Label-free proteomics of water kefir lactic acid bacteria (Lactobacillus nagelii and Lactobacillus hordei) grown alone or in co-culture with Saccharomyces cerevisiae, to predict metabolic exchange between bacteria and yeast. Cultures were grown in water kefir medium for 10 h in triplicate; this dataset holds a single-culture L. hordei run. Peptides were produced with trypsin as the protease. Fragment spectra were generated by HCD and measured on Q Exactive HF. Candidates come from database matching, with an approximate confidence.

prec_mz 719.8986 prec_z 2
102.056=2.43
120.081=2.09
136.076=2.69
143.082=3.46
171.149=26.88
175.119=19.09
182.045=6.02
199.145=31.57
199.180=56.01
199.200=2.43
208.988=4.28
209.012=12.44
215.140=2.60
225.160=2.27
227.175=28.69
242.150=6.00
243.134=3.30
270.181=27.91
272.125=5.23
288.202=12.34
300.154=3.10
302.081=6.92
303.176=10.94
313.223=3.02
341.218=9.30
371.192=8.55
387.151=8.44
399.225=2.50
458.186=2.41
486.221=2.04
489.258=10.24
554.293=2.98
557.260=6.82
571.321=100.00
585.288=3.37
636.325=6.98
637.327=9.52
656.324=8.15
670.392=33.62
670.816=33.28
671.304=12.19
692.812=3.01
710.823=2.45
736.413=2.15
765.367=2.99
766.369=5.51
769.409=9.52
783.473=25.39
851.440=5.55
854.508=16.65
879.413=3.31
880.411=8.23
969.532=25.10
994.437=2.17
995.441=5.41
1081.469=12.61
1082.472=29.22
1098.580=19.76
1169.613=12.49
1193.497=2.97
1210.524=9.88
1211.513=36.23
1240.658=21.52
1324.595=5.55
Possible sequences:
* VVAAEDALVPGELR - 0.99
Mods: none
Formula: C63H107N17O21
Bonds covered: 10 of 13
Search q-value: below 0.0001
Protein match: Filamentation induced by cAMP protein fic (BSQ50_12140, A0A3S6R3M4)
Protein positions: 94-107
Neutral mass: 1437.783 Da
Fragment assignments:
- y5, 571.321
- y6, 670.392
- b2, 199.145
- b3, 270.181
- a2, 171.149
- y7, 783.473
- y9, 969.532
- y12, 1240.658
- y10, 1098.580
- y1, 175.119
- y8, 854.508
- y11, 1169.613
- y2, 288.202
- b8, 769.409
- b4, 341.218
- int. VAAE, 371.192
- int. AAED, 387.151
- b7, 656.324
- int. VAA, 242.150
- int. AAE, 272.125
- int. AA, 143.082
- b6, 585.288
- int. EL, 243.134
- int. DAL, 300.154
- a4, 313.223
- y5-NH3, 554.293
- int. EL-CO, 215.140
- int. DALV, 399.225
- imm(E), 102.056
Likely co-fragmented peptide: LLESDNEFWQR (2+, m/z 718.84): b2 227.175, y2 303.176, y3 489.258, y4 636.325, y5 765.367, y6 879.413, y7 994.437, y8 1081.469